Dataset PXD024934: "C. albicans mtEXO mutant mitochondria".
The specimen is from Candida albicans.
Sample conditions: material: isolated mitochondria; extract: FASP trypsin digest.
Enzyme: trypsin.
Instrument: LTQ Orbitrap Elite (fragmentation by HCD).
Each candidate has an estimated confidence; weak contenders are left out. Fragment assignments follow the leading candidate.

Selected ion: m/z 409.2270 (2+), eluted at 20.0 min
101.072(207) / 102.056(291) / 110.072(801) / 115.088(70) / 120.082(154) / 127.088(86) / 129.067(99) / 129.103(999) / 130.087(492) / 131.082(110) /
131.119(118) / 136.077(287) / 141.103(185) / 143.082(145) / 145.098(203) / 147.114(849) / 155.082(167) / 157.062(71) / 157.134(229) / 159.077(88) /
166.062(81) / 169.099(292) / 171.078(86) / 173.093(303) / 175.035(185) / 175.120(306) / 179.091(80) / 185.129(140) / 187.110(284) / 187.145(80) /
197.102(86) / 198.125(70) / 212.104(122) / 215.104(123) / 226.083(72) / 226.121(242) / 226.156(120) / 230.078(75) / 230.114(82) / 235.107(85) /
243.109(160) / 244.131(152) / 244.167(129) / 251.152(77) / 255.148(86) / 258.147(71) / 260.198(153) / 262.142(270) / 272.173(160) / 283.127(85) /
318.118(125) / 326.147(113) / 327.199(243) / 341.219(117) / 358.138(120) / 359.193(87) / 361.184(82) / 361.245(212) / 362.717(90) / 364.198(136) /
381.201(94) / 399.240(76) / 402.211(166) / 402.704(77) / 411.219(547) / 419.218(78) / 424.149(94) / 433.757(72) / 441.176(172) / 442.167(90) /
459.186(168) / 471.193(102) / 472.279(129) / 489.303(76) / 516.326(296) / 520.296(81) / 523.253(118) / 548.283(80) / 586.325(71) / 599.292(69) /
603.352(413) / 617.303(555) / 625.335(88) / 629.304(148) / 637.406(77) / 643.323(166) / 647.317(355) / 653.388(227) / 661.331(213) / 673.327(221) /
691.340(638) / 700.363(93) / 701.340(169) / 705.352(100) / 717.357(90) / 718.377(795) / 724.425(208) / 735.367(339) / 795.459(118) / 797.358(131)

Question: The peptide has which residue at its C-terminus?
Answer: Residue: lysine (K).

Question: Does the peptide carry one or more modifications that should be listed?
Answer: None to report.

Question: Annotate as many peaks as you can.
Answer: Imm-Q (101.072), y1-H2O (129.103), y1-NH3 (130.087), y1 (147.114), a2 (187.110), b2 (215.104), y2 (260.198), DNQ internal (358.138), y3 (361.245), DNQT internal (459.186), y4-NH3 (472.279), y4 (489.303), y5-NH3 (586.325), y5 (603.352), y6-H2O (700.363), y6 (718.377)

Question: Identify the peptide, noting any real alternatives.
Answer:
* VDNQTLK (confidence 0.99)

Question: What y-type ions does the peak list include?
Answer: y1, y2, y3, y4, y5 and y6.